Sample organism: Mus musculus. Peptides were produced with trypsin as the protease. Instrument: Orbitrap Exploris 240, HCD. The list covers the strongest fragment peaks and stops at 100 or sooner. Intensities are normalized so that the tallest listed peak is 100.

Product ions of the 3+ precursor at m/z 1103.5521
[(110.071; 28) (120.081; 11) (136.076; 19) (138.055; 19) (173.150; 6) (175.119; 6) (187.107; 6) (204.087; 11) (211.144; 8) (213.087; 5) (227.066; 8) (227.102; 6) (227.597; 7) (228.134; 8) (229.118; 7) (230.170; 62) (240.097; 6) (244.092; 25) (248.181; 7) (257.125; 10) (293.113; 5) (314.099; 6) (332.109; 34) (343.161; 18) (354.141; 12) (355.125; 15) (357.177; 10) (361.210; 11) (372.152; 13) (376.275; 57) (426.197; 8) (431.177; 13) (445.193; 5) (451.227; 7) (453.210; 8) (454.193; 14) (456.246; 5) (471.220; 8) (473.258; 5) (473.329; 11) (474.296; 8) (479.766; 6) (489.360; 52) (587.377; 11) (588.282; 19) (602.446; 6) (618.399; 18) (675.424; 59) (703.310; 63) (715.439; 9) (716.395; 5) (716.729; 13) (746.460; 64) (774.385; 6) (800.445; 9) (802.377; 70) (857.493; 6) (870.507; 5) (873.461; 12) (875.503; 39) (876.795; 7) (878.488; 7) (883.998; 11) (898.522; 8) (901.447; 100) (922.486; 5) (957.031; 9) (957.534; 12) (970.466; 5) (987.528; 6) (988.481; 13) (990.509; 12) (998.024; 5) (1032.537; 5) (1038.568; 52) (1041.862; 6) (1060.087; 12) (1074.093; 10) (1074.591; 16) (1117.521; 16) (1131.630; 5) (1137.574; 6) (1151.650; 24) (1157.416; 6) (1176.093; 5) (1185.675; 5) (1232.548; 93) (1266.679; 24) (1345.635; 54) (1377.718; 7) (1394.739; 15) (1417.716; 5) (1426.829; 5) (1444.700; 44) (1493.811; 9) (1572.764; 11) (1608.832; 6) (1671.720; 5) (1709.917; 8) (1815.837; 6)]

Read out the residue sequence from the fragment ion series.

The precursor at m/z 1103.5521 with charge 3+ has a neutral mass of 3307.634 Da.

The y series goes from the C-terminus, and its starting value is water plus a proton (19.018):
y1 376.275: +357.257 = K(+229.16)
y2 489.360: +113.085 = L/I
y3 618.399: +129.039 = E
y4 675.424: +57.025 = G
y5 746.460: +71.036 = A
y6 875.503: +129.043 = E
y7 1038.568: +163.065 = Y
y8 1151.650: +113.082 = L/I
y9 1266.679: +115.029 = D
y10 1394.739: +128.060 = Q
y11 1493.811: +99.072 = V
y12 1608.832: +115.021 = D
How far from the last y ion to MH+? 1699.81 = a gap (residues unknown)

The b ions, taken from the N-terminus, build up from a proton (1.007):
b2 473.258: +472.251 = maybe D + Q, or E + N, or G + W, after taking off the terminal +229.16; order not shown
b3 588.282: +115.024 = D
b4 703.310: +115.028 = D
b5 802.377: +99.067 = V
b6 901.447: +99.070 = V
b7 988.481: +87.034 = S
b8 1117.521: +129.040 = E
b9 1232.548: +115.027 = D
b10 1345.635: +113.087 = L/I
b11 1444.700: +99.065 = V
b12 1572.764: +128.064 = Q
b14 1815.837: +243.073 = maybe D + Q, or E + N; order not shown

Given the precursor mass, the b ion at 1572.764 and the y ion at 1608.832 break bonds that are 128.05 apart: Q

Together the steps give <gap 472.251>DDVVSEDLVQQDVQDLYEAGELK(+229.16), with each open stretch written as its mass. Leu and Ile weigh the same, so both are written L.

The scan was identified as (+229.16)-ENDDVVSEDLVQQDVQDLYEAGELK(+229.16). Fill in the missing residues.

472.251 = (+229.16)-EN (calculated 472.248)
Its calculated mass is 3307.635 Da, and the precursor gives 3307.634.

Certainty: very high, 99%
Peak labels: [(136.076, "immonium Y"), (187.107, "int. VS"), (228.134, "int. VQ"), (229.118, "int. DL"), (230.170, "whole tag"), (244.092, "int. QD"), (257.125, "int. QQ"), (293.113, "int. YE"), (314.099, "int. SED-H2O"), (332.109, "int. SED"), (343.161, "int. QDV"), (357.177, "int. QDL"), (372.152, "int. QQD"), (376.275, "y1"), (431.177, "int. VSED"), (445.193, "int. SEDL"), (456.246, "int. DLVQ"), (471.220, "int. VQQD"), (473.258, "b2"), (489.360, "y2"), (588.282, "b3"), (618.399, "y3"), (675.424, "y4"), (703.310, "b4"), (746.460, "y5"), (774.385, "a5"), (802.377, "b5"), (857.493, "y6-H2O"), (875.503, "y6"), (901.447, "b6"), (970.466, "b7-H2O"), (988.481, "b7"), (1038.568, "y7"), (1117.521, "b8"), (1151.650, "y8"), (1232.548, "b9"), (1266.679, "y9"), (1345.635, "b10"), (1377.718, "y10-NH3"), (1394.739, "y10"), (1444.700, "b11"), (1493.811, "y11"), (1572.764, "b12"), (1608.832, "y12"), (1815.837, "b14")]